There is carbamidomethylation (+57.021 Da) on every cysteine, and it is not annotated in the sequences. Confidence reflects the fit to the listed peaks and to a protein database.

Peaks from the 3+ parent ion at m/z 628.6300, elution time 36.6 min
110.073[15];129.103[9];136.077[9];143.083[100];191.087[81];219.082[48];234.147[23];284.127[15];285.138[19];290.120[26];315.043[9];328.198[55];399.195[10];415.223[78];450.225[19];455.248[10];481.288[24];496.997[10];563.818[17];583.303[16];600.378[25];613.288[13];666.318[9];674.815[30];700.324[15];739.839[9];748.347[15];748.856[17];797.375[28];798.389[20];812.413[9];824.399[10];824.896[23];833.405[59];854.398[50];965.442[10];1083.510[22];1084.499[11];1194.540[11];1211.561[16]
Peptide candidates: {"SMAVFHQTQGPSYSESK": "99%"}
Mods: none
Calculated mass: 1882.8520 Da
Matched intensity: 58%
Bonds covered: 12 of 16
From protein: Poliovirus receptor (PVR, P15151)
Protein positions: 74-90
Taxon: Homo sapiens
Neutral mass: 1882.868 Da
Peak labels:
| m/z | ion |
|---|---|
| 234.147 | y2 |
| 450.225 | y4 |
| 613.288 | y5 |
| 700.324 | y6 |
| 797.375 | y7 |
| 399.195 | y7^2 |
| 854.398 | y8 |
| 1083.510 | y10 |
| 1211.561 | y11 |
| 674.815 | y12^2 |
| 748.347 | y13^2 |
| 833.405 | y15^2 |
| 219.082 | b2 |
| 290.120 | b3 |
| 129.103 | y1-H2O |
| 965.442 | y9-NH3 |
| 1194.540 | y11-NH3 |
| 739.839 | y13-NH3^2 |
| 824.399 | y15-H2O^2 |
| 824.896 | y15-NH3^2 |
| 191.087 | a2 |
| 285.138 | internal-FH |
| 455.248 | internal-AVFH |
| 110.073 | immonium H |
| 136.077 | immonium Y |

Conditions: The sample was obtained from Homo sapiens. Fragmentation was done with HCD.